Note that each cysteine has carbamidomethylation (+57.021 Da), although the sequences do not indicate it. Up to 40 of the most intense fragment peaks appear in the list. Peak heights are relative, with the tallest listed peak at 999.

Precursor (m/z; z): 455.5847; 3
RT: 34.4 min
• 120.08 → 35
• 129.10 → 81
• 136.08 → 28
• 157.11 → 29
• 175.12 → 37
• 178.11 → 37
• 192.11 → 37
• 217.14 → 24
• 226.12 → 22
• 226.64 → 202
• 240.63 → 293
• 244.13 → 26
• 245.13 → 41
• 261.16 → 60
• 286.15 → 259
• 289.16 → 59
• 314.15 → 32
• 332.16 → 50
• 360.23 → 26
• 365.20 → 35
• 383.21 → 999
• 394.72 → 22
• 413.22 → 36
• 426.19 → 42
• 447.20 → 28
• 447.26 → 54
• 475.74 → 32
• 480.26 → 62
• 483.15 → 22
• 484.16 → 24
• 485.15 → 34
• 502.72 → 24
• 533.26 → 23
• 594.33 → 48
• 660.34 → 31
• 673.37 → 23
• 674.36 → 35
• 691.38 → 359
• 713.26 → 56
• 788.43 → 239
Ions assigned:
261.16	y(2) +NK
360.23	y(3) +V
447.26	y(4) +S
594.33	y(5) +F
691.38	y(6) +P
788.43	y(7) +P
394.72	y(7)(2+)
286.15	b(2) +RE
383.21	b(3) +P
192.11	b(3)(2+)
480.26	b(4) +P
240.63	b(4)(2+)
289.16	b(5)(2+) +P
674.36	b(6) +P
129.10	y(1)-H2O
244.13	y(2)-NH3
673.37	y(6)-H2O
365.20	b(3)-H2O
217.14	internal PF-CO
245.13	internal PF
314.15	internal PFS-H2O
332.16	internal PFS
120.08	imm. F
Rank 1: REPPPPPFSVNK (confidence 99%)
Monoisotopic mass: 1363.7248 Da; Precursor error: +5.4 ppm; Explained intensity: 80%; Source protein: Inositol polyphosphate 5-phosphatase OCRL (OCRL, Q01968); Residues: 175-186; Protein's organism: Homo sapiens

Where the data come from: This sample is of Homo sapiens origin. Fragmented using HCD.